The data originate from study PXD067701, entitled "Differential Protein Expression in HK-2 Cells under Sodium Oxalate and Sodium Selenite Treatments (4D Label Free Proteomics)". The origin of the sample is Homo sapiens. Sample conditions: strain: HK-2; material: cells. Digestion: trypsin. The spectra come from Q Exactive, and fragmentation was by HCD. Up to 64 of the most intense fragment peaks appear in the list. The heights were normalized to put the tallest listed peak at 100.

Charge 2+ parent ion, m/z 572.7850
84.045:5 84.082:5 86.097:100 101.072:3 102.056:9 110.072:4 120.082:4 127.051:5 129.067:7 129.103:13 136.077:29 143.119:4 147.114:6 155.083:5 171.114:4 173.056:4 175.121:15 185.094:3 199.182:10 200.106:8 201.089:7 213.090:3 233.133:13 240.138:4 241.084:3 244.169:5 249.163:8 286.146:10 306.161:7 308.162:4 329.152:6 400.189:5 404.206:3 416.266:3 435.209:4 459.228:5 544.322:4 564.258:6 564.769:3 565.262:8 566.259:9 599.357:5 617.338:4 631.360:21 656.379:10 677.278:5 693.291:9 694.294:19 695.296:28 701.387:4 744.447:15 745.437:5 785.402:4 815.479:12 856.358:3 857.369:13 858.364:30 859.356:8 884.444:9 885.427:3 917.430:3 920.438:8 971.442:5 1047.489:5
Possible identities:
- ETEEGPDVLR: likely
Peak labels: 175.121: y1 | 599.357: y5 | 656.379: y6 | 857.369: b8 | 213.090: b2-H2O | 102.056: a1 | 84.045: imm E-H2O | 86.097: imm L/I